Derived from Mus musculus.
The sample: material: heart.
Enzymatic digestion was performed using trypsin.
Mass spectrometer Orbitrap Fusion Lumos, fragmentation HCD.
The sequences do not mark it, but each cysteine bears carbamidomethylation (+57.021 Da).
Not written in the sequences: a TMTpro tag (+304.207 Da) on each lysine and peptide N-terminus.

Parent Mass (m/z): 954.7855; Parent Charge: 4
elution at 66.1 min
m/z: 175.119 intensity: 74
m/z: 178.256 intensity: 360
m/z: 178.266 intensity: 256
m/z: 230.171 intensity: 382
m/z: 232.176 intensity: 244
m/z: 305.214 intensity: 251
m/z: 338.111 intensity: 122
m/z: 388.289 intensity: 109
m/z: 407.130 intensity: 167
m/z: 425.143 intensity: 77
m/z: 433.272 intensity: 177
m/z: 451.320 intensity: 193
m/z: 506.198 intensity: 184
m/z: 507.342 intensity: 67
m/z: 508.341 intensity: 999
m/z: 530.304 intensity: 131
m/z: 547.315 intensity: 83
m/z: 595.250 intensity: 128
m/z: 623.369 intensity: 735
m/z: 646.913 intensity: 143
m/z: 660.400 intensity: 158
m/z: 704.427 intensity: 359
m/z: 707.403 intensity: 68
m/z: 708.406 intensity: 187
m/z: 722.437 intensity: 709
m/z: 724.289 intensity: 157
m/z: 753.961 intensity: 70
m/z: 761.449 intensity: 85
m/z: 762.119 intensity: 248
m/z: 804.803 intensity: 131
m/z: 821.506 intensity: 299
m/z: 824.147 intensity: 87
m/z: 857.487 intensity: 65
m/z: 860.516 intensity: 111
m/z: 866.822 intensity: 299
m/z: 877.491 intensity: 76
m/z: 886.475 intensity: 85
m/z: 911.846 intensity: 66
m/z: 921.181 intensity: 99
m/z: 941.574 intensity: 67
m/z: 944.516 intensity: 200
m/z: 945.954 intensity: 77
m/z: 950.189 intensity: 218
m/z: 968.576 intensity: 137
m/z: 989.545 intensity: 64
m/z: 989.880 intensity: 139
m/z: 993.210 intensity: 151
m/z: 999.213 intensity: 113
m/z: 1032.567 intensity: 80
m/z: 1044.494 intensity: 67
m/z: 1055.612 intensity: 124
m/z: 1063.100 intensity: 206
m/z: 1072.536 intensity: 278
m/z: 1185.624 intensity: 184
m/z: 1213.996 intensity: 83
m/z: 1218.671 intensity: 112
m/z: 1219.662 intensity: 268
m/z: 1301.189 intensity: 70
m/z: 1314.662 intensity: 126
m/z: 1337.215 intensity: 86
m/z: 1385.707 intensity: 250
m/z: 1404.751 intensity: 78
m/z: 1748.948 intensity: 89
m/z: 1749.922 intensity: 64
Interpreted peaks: tag ion (305.214); b1 (433.272); y1 (451.320); y2 (508.341); b2 (547.315); y3 (623.369); b6++ (646.913); b3 (660.400); b7++ (704.427); y4 (722.437); b8++ (753.961); b4 (761.449); b12+++ (762.119); b13+++ (804.803); y5 (821.506); b5 (860.516); b15+++ (866.822); b16+++ (921.181); b17+++ (950.189); y6 (968.576); b18+++ (999.213); y7 (1055.612); y8 (1218.671)
Call: QNLTVKDVTKEDQGEYSFVVDGK
Probability correct: 99%
Chemical formula: C145[13C]28H279N33[15N]8O53
Theoretical neutral mass: 3815.1099 Da
Share of listed intensity explained: 51%
From protein: Titin (Ttn, A2ASS6)
Precursor neutral mass: 3815.113 Da
Order taken from the database: T9-D12, G14-E15